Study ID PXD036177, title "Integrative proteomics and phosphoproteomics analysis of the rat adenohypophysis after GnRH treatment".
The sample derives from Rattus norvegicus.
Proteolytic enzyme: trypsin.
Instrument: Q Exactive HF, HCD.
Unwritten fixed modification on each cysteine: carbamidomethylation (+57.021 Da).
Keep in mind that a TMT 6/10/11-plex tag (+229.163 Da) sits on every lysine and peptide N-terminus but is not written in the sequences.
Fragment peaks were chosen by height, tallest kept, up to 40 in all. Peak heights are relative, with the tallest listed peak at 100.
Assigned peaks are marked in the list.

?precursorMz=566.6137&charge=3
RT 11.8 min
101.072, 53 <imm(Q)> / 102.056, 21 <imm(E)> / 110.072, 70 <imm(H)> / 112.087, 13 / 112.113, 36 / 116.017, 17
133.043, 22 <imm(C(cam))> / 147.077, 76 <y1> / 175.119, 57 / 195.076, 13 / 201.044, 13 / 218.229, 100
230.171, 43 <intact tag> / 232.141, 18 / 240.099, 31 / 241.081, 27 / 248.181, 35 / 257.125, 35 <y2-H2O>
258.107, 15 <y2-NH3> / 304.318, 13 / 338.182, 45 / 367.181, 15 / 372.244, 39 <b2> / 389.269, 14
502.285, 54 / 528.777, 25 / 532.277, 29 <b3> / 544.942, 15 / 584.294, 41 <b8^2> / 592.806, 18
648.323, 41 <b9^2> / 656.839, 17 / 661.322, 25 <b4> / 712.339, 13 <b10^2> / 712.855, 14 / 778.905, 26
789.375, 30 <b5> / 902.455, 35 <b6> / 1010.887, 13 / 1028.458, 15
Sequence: AACEQLHQQQQQ - 99%
Modified residues: only the fixed ones; Elemental formula: C66[13C]4H113N22[15N]O24S; Error: +2.3 ppm; Cleavages seen: 9 of 11; Order not fixed by the main ion series: A1-A2, H7-Q8